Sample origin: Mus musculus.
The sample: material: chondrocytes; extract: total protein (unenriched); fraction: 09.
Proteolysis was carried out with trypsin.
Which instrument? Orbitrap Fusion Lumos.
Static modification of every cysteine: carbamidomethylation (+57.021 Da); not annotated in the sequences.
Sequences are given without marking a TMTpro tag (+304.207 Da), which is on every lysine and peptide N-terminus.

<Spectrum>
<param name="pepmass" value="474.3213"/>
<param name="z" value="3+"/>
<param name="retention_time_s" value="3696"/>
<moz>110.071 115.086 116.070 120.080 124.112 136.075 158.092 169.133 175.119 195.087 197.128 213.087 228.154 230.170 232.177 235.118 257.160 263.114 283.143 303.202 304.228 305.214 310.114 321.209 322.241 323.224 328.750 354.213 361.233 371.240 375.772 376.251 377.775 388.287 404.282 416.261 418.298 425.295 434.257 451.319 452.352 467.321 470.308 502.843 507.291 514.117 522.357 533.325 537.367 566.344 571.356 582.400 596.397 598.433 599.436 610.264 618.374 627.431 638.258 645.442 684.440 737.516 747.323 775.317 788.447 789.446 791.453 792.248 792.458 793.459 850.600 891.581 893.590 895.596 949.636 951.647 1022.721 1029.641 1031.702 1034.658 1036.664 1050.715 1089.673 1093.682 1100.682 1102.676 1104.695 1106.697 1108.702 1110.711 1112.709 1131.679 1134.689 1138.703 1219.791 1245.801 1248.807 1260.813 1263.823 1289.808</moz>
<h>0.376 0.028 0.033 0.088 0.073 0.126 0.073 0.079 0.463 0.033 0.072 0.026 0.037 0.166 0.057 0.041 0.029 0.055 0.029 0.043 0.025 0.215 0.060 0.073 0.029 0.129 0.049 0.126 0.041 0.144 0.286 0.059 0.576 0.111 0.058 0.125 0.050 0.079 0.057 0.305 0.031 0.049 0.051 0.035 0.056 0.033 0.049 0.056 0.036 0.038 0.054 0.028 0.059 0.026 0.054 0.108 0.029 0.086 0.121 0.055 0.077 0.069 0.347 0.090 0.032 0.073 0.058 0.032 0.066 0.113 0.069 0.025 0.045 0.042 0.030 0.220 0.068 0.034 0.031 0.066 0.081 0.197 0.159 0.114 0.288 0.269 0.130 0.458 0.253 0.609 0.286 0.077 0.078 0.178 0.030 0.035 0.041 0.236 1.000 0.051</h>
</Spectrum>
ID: KLTVPVR
ID confidence: very likely, 90%
Also possible: none close
Molecular formula: C53[13C]14H119N13[15N]4O15 | Intensity explained: 16% | Bonds covered: 5 of 6 | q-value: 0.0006 | Species: Mus musculus | Measured neutral mass: 1419.942 Da
Annotation:
| m/z | ion |
|---|---|
| 175.119 | y1 |
| 371.240 | y3 |
| 470.308 | y4 |
| 571.356 | y5 |
| 684.440 | y6 |
| 737.516 | b1 |
| 850.600 | b2 |
| 951.647 | b3 |
| 1050.715 | b4 |
| 158.092 | y1-NH3 |
| 257.160 | y2-NH3 |
| 354.213 | y3-NH3 |
| 467.321 | b3-H2O 2+ |
| 1022.721 | a4 |
| 305.214 | tag ion |